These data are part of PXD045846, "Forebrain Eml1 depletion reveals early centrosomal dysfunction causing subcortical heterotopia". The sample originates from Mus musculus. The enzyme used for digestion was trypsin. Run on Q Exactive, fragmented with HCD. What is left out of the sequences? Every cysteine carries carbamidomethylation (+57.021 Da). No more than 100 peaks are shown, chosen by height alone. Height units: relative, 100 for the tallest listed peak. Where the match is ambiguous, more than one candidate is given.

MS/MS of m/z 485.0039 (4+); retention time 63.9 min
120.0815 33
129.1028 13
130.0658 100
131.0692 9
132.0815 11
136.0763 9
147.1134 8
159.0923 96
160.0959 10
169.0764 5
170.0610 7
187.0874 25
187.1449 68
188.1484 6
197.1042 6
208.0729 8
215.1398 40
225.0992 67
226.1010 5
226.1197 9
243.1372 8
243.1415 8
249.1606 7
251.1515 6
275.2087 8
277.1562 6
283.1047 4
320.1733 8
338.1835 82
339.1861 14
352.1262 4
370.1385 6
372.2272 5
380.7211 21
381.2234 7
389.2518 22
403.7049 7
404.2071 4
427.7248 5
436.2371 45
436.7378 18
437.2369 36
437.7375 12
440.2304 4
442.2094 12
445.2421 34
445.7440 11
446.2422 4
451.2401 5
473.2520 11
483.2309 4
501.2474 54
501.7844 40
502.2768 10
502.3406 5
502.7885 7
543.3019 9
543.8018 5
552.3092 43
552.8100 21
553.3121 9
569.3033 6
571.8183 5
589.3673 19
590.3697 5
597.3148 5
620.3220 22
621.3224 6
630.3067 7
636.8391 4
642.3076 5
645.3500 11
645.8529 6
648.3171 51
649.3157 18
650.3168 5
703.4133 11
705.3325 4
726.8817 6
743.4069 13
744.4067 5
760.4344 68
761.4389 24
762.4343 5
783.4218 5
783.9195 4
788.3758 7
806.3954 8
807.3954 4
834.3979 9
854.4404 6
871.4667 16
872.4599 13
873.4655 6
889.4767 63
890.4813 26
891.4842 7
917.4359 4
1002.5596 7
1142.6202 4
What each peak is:
imm. F 120.0815
y1-18 129.1028
imm. Y 136.0763
y1 147.1134
imm. W 159.0923
imm. W isotope 160.0959
internal TL-28 187.1449
internal TL-28 isotope 188.1484
a2 197.1042
internal TL 215.1398
b2 225.0992
b2 isotope 226.1010
internal LE 243.1372
internal LY-28 249.1606
internal HL 251.1515
y2 275.2087
internal LY 277.1562
b3-18 320.1733
b3 338.1835
b3 isotope 339.1861
y3-17 372.2272
y7^2 380.7211
y7^2 isotope 381.2234
y3 389.2518
y8-18^2 436.2371
y8-18^2 isotope 436.7378
y8^2 445.2421
y8^2 isotope 445.7440
y8^2 2nd isotope 446.2422
a4 473.2520
b4 501.2474
y9^2 501.7844
y4 502.3406
y10-18^2 543.3019
y10-18^2 isotope 543.8018
y10^2 552.3092
y10^2 isotope 552.8100
y10^2 2nd isotope 553.3121
y5 589.3673
y5 isotope 590.3697
a5 620.3220
a5 isotope 621.3224
b5-18 630.3067
y11-17^2 636.8391
y11^2 645.3500
y11^2 isotope 645.8529
b5 648.3171
b5 isotope 649.3157
b5 2nd isotope 650.3168
y6 703.4133
y7-17 743.4069
y7-17 isotope 744.4067
y7 760.4344
y7 isotope 761.4389
b6 834.3979
y8-18 871.4667
y8 889.4767
y8 isotope 890.4813
y8 2nd isotope 891.4842
b7-18 917.4359
y9 1002.5596
Suggested sequence: SHLYFWTLEGNSLNKK
Certainty: 99%
Precursor error: +1.1 ppm
Share of listed intensity explained: 76%
Observed mass: 1935.986 Da
Residues the ladder does not order: S1-H2